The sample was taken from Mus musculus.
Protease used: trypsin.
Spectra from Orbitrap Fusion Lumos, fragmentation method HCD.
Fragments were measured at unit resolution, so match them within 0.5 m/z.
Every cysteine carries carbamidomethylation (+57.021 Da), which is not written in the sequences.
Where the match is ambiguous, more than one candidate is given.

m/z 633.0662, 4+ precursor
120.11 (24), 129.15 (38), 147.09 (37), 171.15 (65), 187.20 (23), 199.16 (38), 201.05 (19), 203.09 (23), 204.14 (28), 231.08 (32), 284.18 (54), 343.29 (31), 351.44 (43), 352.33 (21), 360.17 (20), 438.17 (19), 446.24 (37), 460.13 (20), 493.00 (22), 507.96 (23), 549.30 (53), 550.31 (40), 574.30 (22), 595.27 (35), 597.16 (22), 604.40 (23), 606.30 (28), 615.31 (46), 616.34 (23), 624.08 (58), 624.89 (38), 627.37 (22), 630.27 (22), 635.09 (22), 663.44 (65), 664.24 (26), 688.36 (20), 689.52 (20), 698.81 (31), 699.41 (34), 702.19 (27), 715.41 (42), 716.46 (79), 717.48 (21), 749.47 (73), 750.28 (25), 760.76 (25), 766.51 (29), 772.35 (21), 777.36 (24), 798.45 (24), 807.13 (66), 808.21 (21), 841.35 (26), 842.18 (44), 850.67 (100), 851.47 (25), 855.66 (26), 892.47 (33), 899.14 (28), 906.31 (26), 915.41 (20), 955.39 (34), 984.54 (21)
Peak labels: 850.67: y16++; 749.47: y14++; 807.13: y15++; 663.44: y12++; 171.15: a2; 284.18: y2; 549.30: y10++; 129.15: y1-H2O; 199.16: b2; 147.09: y1; 595.27: y5; 698.81: y13++; 606.30: y11++; 702.19: b6; 120.11: F immonium; 574.30: b5; 493.00: y9++; 984.54: y9; 460.13: b4
Peptide matches:
- VVNM[Oxidation]NQQSDTADLLGGFKPVDHK (prob. 99%)
Mods: oxidation on M4
Chemical formula: C108H173N31O37S
Monoisotopic mass: 2528.2329 Da
Precursor mass error: +1.1 ppm
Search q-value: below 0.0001
From protein: Midasin (Mdn1, A2ANY6)
Protein's organism: Mus musculus
Precursor neutral mass: 2528.236 Da
Order not shown by the fragments: N3-M4, G15-K18, P19-D21